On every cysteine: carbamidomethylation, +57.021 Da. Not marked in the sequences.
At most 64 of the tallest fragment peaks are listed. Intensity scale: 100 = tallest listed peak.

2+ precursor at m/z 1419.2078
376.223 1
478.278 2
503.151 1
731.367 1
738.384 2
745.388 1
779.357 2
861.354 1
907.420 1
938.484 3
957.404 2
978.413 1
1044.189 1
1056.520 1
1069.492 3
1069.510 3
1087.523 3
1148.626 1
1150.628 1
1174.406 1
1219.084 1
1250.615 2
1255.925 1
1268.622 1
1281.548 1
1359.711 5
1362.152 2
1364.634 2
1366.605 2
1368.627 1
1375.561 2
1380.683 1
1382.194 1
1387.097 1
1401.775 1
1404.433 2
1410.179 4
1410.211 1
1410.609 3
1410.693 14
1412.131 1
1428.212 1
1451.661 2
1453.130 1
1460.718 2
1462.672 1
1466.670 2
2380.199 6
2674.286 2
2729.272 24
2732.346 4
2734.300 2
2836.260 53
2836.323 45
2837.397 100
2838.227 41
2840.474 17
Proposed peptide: AASIDNSSDLIYNNPNPISLNFTAASK
Posterior probability: 90%
Mods: none; Calculated monoisotopic mass: 2836.3879 Da; Mass error: +4.6 ppm; Explained intensity: 38%; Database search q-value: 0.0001; Taxon: Chryseobacterium nematophagum; Neutral mass: 2836.401 Da
Peaks accounted for:
376.223  y4
738.384  y7
861.354  b9
938.484  y9
957.404  b10-NH3
1069.510  b11-H2O
1087.523  b11
1148.626  y11
1250.615  b12
1359.711  y13
1364.634  b13
1410.211  p-H2O²⁺
1410.693  p-NH3²⁺
2380.199  y22
2674.286  b26-NH3
2837.397  p

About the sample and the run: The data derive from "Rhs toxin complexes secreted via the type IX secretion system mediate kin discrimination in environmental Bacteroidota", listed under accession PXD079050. Origin (species): Chryseobacterium nematophagum. Sample details: material: culture supernatant (secreted proteins); time: overnight culture; extract: TCA precipitation. The proteins were cleaved with trypsin. MS instrument: timsTOF HT.